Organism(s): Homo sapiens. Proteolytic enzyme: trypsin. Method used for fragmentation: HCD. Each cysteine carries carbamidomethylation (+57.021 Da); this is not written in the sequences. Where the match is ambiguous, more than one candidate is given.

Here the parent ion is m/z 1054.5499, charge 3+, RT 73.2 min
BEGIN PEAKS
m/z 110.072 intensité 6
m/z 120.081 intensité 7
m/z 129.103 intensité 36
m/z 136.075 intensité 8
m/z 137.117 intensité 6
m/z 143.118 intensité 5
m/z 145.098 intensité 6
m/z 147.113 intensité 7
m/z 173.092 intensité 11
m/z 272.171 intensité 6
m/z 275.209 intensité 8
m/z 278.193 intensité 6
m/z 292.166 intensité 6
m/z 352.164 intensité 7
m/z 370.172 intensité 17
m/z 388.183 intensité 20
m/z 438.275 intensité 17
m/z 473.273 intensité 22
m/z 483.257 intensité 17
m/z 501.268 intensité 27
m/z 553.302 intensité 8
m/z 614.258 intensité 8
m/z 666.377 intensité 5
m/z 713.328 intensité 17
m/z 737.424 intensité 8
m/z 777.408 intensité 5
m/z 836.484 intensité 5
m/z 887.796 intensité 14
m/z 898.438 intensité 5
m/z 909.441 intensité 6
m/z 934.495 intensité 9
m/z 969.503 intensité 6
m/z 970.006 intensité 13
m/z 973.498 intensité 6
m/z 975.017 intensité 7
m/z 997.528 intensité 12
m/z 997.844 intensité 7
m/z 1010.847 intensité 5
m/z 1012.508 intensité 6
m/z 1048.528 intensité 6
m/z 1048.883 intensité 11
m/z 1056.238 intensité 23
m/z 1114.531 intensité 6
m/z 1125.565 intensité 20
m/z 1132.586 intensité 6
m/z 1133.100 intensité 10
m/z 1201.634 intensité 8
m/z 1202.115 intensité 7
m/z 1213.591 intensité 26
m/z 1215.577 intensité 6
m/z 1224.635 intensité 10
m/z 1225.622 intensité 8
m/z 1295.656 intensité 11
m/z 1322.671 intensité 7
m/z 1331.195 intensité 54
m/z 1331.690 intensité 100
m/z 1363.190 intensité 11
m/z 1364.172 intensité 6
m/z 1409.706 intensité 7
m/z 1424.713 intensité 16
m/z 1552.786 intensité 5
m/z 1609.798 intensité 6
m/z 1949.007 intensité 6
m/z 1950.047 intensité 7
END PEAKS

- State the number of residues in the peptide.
  29 amino acid residues.

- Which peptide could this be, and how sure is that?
    TAASGIPYHSEVPVSLKEAVCEVALDYKK (99%)

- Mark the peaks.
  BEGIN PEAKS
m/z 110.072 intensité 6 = Imm-H
m/z 120.081 intensité 7 = unknown
m/z 129.103 intensité 36 = y1-H2O
m/z 136.075 intensité 8 = Imm-Y
m/z 137.117 intensité 6 = unknown
m/z 143.118 intensité 5 = unknown
m/z 145.098 intensité 6 = a2
m/z 147.113 intensité 7 = y1
m/z 173.092 intensité 11 = b2
m/z 272.171 intensité 6 = unknown
m/z 275.209 intensité 8 = y2
m/z 278.193 intensité 6 = unknown
m/z 292.166 intensité 6 = int(YK)
m/z 352.164 intensité 7 = unknown
m/z 370.172 intensité 17 = b5-H2O
m/z 388.183 intensité 20 = b5
m/z 438.275 intensité 17 = y3
m/z 473.273 intensité 22 = a6
m/z 483.257 intensité 17 = b6-H2O
m/z 501.268 intensité 27 = b6
m/z 553.302 intensité 8 = y4
m/z 614.258 intensité 8 = int(PYHSE)
m/z 666.377 intensité 5 = y5
m/z 713.328 intensité 17 = int(PYHSEV)
m/z 737.424 intensité 8 = y6
m/z 777.408 intensité 5 = unknown
m/z 836.484 intensité 5 = y7
m/z 887.796 intensité 14 = unknown
m/z 898.438 intensité 5 = b9
m/z 909.441 intensité 6 = unknown
m/z 934.495 intensité 9 = unknown
m/z 969.503 intensité 6 = b19²⁺
m/z 970.006 intensité 13 = b19²⁺+i
m/z 973.498 intensité 6 = unknown
m/z 975.017 intensité 7 = y17²⁺
m/z 997.528 intensité 12 = unknown
m/z 997.844 intensité 7 = unknown
m/z 1010.847 intensité 5 = unknown
m/z 1012.508 intensité 6 = unknown
m/z 1048.528 intensité 6 = parent-H2O³⁺
m/z 1048.883 intensité 11 = parent-NH3³⁺
m/z 1056.238 intensité 23 = unknown
m/z 1114.531 intensité 6 = b11
m/z 1125.565 intensité 20 = y9
m/z 1132.586 intensité 6 = y20²⁺
m/z 1133.100 intensité 10 = unknown
m/z 1201.634 intensité 8 = unknown
m/z 1202.115 intensité 7 = unknown
m/z 1213.591 intensité 26 = b12
m/z 1215.577 intensité 6 = unknown
m/z 1224.635 intensité 10 = y10
m/z 1225.622 intensité 8 = unknown
m/z 1295.656 intensité 11 = y11
m/z 1322.671 intensité 7 = y23-NH3²⁺
m/z 1331.195 intensité 54 = y23²⁺
m/z 1331.690 intensité 100 = y23²⁺+i
m/z 1363.190 intensité 11 = unknown
m/z 1364.172 intensité 6 = unknown
m/z 1409.706 intensité 7 = b14
m/z 1424.713 intensité 16 = y12
m/z 1552.786 intensité 5 = y13
m/z 1609.798 intensité 6 = b16
m/z 1949.007 intensité 6 = y17
m/z 1950.047 intensité 7 = unknown
END PEAKS

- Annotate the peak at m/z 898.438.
  The m/z 898.438 peak is b9, meaning the first 9 residues (TAASGIPYH), charge 1+.

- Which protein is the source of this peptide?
  Spectrin beta chain, non-erythrocytic 1 (SPTBN1, Q01082), residues 2242 to 2270.

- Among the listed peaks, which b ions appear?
  b2, b5, b6, b9, b11, b12, b14, b16 and b19.